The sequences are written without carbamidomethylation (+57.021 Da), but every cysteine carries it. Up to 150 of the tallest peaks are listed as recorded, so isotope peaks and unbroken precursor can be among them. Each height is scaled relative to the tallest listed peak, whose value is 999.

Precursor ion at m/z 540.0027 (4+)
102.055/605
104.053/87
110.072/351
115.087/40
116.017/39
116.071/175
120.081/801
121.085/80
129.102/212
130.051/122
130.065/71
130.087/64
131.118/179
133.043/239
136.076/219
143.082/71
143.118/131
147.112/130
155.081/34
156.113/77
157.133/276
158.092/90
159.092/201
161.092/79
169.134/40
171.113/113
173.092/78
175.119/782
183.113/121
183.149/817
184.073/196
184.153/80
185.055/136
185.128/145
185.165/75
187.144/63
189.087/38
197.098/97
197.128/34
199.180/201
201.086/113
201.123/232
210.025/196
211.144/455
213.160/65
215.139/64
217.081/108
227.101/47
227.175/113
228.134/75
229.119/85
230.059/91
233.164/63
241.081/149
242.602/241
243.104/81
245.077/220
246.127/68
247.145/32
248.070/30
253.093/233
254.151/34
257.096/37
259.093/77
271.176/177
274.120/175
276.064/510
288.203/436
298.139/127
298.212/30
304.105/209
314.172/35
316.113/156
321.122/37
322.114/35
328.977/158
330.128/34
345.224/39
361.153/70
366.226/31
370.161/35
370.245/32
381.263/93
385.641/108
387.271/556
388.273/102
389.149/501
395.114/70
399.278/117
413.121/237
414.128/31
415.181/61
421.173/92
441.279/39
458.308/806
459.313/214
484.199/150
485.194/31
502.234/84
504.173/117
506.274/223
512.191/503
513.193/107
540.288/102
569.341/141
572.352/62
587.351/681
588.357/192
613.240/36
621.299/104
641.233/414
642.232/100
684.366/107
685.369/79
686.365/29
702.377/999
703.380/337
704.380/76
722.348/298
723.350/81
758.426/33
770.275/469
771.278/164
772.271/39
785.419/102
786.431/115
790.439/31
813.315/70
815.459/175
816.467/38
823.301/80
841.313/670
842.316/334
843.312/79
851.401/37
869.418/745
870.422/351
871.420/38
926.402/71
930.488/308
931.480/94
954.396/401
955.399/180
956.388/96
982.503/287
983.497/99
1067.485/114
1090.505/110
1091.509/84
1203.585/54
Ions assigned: y1 at 175.119, y2 at 288.203, y3 at 387.271, y4 at 458.308, y5 at 587.351, y6 at 702.377, y7 at 815.459, y8 at 930.488, b2 at 253.093, b3 at 413.121, b4 at 512.191, b5 at 641.233, b5²⁺ at 321.122, b6 at 770.275, b6²⁺ at 385.641, b7 at 841.313, b8 at 954.396, b9 at 1067.485, y1-NH3 at 158.092, y2-NH3 at 271.176, y3-NH3 at 370.245, y4-NH3 at 441.279, y5-H2O at 569.341, y6-H2O at 684.366, b3-H2O at 395.114, b7-H2O at 823.301, b16-H2O²⁺ at 926.402, a4 at 484.199, a5 at 613.240, a7 at 813.315, AV-CO internal at 143.118, AI-CO internal at 157.133, AV internal at 171.113, EA-CO internal at 173.092, AI internal at 185.128, VI-CO internal at 185.165, IL-CO internal at 199.180, EA internal at 201.086, VE-CO internal at 201.123, VI internal at 213.160, DE-CO internal at 217.081, IL internal at 227.175, VE internal at 229.119, EE-H2O internal at 241.081, DE internal at 245.077, LC-CO internal at 246.127, DC-CO internal at 248.070, EE internal at 259.093, LC internal at 274.120, DC internal at 276.064, AIL internal at 298.212, EAI internal at 314.172, DEA internal at 316.113, EEA internal at 330.128, CVE internal at 389.149, DEAV internal at 415.181, ILCD internal at 502.234, DCVE internal at 504.173, Imm-E at 102.055, Imm-H at 110.072, Imm-C(cam) at 133.043, y3 M+1 at 388.273, b3 M+1 at 414.128, y4 M+1 at 459.313, b4 M+1 at 513.193, y5 M+1 at 588.357, b5 M+1 at 642.232, y6-H2O M+1 at 685.369, y6 M+1 at 703.380, y6 M+2 at 704.380, b6 M+1 at 771.278, y7 M+1 at 816.467, b7 M+1 at 842.316, b7 M+2 at 843.312, b8 M+1 at 955.399
Potential peptides:
#1 HDCVEEAILCDIDEAVIR: 0.99
Mods: only the fixed ones | Chemical formula: C89H145N25O33S2 | Theoretical neutral mass: 2155.9878 Da | Mass error: -2.8 ppm | Protein: Spermidine synthase (spe-3, Q9Y8H7) | Organism: Neurospora crassa

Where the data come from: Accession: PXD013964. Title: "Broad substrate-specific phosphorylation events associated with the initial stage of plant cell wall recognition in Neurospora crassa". Sample organism: Neurospora crassa. Sample details: strain: FGSC 2489; genotype: wild type; medium: Vogel's salts, pre-grown on 2% sucrose; treatment: glucomannodextrins; dose: 2 mM; time: 2 minute. Digestion enzyme: trypsin. Instrument for these spectra: Q Exactive.